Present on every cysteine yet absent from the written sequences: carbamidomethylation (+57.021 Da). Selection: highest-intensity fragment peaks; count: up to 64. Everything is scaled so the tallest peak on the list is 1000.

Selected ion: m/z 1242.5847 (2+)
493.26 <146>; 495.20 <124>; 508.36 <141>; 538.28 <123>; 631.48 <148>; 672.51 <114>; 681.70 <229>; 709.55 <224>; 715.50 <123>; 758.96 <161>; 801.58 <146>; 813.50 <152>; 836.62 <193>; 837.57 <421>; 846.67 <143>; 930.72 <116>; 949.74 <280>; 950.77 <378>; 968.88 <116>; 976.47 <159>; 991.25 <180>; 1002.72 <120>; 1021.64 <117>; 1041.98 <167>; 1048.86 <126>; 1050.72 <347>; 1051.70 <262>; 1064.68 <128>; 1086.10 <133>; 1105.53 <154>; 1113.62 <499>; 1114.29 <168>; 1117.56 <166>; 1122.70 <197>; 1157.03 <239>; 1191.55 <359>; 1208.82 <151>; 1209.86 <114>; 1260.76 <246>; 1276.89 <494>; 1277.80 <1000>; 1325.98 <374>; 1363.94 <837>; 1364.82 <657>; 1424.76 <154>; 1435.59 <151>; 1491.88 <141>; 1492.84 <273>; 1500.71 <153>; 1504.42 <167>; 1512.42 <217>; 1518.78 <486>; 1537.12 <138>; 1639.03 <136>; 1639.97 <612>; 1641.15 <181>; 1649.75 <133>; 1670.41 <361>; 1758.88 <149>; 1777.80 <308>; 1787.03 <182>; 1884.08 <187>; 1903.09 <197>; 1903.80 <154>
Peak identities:
| m/z | ion |
|---|---|
| 836.62 | y7 |
| 846.67 | b8 |
| 949.74 | y8 |
| 1050.72 | y9 |
| 1051.70 | y9 M+1 |
| 1064.68 | y18++ |
| 1157.03 | y20++ |
| 1208.82 | b11 |
| 1209.86 | b11 M+1 |
| 1276.89 | y11 |
| 1363.94 | y12 |
| 1364.82 | y12 M+1 |
| 1491.88 | y13 |
| 1639.03 | y14 |
| 1884.08 | y16-NH3 |
ID: DGSPNIDFFQSPETLQGFESIR, probability 0.90
Formula: C110H162N28O38
Explained intensity: 28%
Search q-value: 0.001
Protein's organism: Drosophila melanogaster
Stretches of unproven order: D1-G2, S3-P4, N5-F8, P12-E13, Q16-R22

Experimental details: The biological material was derived from Drosophila melanogaster. S2 cells transfected with kinases, tagged TIM/PER and PRL-1 or PRL-1 dsRNA; copper induction, MG132 and cycloheximide; immunoprecipitation, SDS-PAGE band excision, in-gel digestion; LTQ Orbitrap Elite phosphosite identification (Proteome Discoverer msf results). Conditions of this sample: strain: S2; material: cells, immunoprecipitated gel band. Proteolysis was carried out with trypsin. Instrument: LTQ Orbitrap Elite (fragmentation by CID). Expect fragment mass errors of up to 0.5 m/z.